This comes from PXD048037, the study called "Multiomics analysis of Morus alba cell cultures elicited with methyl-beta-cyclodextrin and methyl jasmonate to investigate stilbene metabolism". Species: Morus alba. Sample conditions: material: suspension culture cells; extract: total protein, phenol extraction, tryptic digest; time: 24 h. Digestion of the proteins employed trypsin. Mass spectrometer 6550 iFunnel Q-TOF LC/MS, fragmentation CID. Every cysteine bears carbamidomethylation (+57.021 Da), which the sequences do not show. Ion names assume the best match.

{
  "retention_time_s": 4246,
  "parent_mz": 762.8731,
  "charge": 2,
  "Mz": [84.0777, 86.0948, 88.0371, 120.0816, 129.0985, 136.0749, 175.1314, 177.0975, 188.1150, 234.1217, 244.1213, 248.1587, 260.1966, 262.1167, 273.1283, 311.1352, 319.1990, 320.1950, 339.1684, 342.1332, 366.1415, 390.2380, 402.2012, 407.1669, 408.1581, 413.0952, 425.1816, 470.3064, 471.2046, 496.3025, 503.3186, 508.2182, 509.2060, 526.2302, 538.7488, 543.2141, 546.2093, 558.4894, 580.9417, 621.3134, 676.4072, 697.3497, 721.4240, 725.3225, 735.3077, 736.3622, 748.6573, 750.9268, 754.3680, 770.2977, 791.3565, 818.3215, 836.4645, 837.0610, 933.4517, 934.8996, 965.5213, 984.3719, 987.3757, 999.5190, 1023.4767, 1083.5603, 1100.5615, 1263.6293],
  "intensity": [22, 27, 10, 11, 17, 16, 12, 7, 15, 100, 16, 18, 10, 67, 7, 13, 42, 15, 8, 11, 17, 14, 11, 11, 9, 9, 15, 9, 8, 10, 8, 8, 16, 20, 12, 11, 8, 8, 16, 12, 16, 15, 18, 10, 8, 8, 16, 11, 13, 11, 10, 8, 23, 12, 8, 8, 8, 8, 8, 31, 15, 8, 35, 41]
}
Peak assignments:
248.1587	y2
319.1990	y3
390.2380	y4
503.3186	y5
721.4240	y7
836.4645	y8
999.5190	y9
1100.5615	y10
1263.6293	y11
262.1167	b2
425.1816	b3
526.2302	b4
697.3497	y12-NH3++
407.1669	b3-H2O
408.1581	b3-NH3
508.2182	b4-H2O
509.2060	b4-NH3
234.1217	a2
754.3680	prec-NH3++
86.0948	imm(L/I)
120.0816	imm(F)
136.0749	imm(Y)
Peptide matches:
- NFYTYDAFIAATK (0.99)
Modified residues: none
Formula: C73H101N15O21
Error: +1.3 ppm
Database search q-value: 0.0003
Neutral mass: 1523.732 Da